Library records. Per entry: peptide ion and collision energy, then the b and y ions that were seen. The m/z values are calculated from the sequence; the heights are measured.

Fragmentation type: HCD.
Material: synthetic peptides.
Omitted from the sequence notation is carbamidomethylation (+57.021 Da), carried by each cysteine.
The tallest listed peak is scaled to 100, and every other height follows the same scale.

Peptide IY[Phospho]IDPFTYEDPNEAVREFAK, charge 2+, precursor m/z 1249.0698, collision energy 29
147.113	4	y1
357.121	56	b2
365.218	6	y3
470.205	14	b3
585.232	60	b4
650.362	9	y5
682.285	5	b5
749.430	4	y6
820.468	6	y7
829.353	9	b6
834.897	7	y14++
930.401	6	b7
956.957	100	y16++
1014.471	11	y17++
1071.013	9	y18++
1160.606	80	y10
1275.633	11	y11
1337.534	6	b10
1404.675	8	y12
1567.739	5	y13
1668.786	6	y14
1912.908	5	y16

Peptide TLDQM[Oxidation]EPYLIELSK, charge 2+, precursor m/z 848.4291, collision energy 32
147.113	15	y1
215.139	51	b2
234.145	55	y2
330.166	25	b3
347.229	35	y3
476.271	78	y4
481.781	11	y8++
589.356	41	y5
605.260	9	b5
619.820	2	y10++
683.850	2	y11++
702.440	23	y6
734.303	6	b6
865.503	8	y7
962.556	100	y8
994.419	3	b8
1091.598	29	y9
1107.503	3	b9
1220.587	2	b10
1238.634	15	y10
1366.692	2	y11
1481.719	9	y12

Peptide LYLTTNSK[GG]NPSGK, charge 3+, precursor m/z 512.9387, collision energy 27
147.113	4	y1
204.134	8	y2
277.155	55	b2
291.166	4	y3
372.704	2	y6++
388.219	38	y4
390.239	5	b3
416.220	6	y7++
473.241	8	y8++
502.262	25	y5
523.765	29	y9++
574.289	53	y10++
575.299	5	b9++
630.831	100	y11++
712.362	39	y12++
744.400	10	y6
831.432	16	y7
945.475	16	y8
1046.522	19	y9
1147.570	10	y10

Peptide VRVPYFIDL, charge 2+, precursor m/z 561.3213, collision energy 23
132.102	21	y1
247.129	100	y2
256.177	5	b2
355.245	10	b3
360.213	12	y3
381.719	14	b6++
438.261	20	b7++
452.298	1	b4
495.774	25	b8++
507.281	3	y4
615.361	28	b5
762.430	83	b6
767.397	4	y6
866.466	2	y7
875.514	86	b7
990.541	33	b8

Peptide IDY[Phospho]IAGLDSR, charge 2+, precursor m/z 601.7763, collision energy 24
175.119	4	y1
229.118	27	b2
262.151	35	y2
377.178	30	y3
472.148	72	b3
487.721	3	y8++
490.262	11	y4
545.234	23	y9++
547.283	85	y5
585.232	39	b4
618.321	100	y6
656.269	24	b5
713.291	9	b6
731.405	34	y7
826.375	8	b7
941.402	8	b8
974.434	46	y8
1089.461	37	y9

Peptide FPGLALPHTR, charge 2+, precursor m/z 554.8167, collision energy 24
175.119	2	y1
245.128	12	b2
276.167	2	y2
302.150	9	b3
413.226	1	y3
415.234	15	b4
432.756	10	y8++
481.283	100	y9++
486.271	14	b5
510.278	54	y4
599.355	21	b6
623.362	24	y5
694.399	43	y6
807.484	5	y7
864.505	35	y8
934.515	1	b9
961.558	3	y9

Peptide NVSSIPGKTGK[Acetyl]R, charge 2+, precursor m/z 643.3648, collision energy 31
175.119	4	y1
214.119	28	b2
301.151	4	b3
388.183	5	b4
393.235	19	y7++
402.246	1	y3
449.777	2	y8++
493.293	1	y9++
501.267	1	b5
503.294	6	y4
536.809	12	y10++
586.343	3	y11++
631.389	1	y5
688.410	6	y6
785.463	100	y7
898.547	4	y8
985.579	7	y9
1072.611	24	y10